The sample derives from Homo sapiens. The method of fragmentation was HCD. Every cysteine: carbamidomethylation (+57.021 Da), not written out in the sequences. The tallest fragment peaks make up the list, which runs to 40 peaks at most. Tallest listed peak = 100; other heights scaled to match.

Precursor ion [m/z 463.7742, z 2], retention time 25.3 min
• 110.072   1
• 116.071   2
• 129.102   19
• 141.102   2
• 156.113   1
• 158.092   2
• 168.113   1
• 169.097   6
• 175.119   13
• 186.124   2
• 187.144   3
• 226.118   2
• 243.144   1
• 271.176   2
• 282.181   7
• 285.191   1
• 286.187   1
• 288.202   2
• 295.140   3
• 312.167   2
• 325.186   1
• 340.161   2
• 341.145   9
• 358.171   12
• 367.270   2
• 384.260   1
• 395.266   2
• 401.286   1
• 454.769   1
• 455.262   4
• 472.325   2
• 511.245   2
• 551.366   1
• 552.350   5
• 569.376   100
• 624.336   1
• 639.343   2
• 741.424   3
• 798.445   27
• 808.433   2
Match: KGGDPALIR, very strong
PTMs: none; Bonds covered: 8 of 8; Source protein: Serine--tRNA ligase, cytoplasmic (SARS1, P49591); Protein positions: 12-20; Species: Homo sapiens; Stretches of unproven order: none
Identified fragments: 175.119 y1 +R | 288.202 y2 +I | 401.286 y3 +L | 472.325 y4 +A | 569.376 y5 +P | 285.191 y5 2+ | 741.424 y7 +GD | 798.445 y8 +G | 186.124 b2 +KG | 243.144 b3 +G | 358.171 b4 +D | 639.343 b7 +PAL | 158.092 y1-NH3 | 271.176 y2-NH3 | 384.260 y3-NH3 | 552.350 y5-NH3 | 168.113 b2-H2O | 169.097 b2-NH3 | 226.118 b3-NH3 | 340.161 b4-H2O | 341.145 b4-NH3 | 454.769 precursor-H2O 2+ | 455.262 precursor-NH3 2+ | 282.181 int PAL | 395.266 int PALI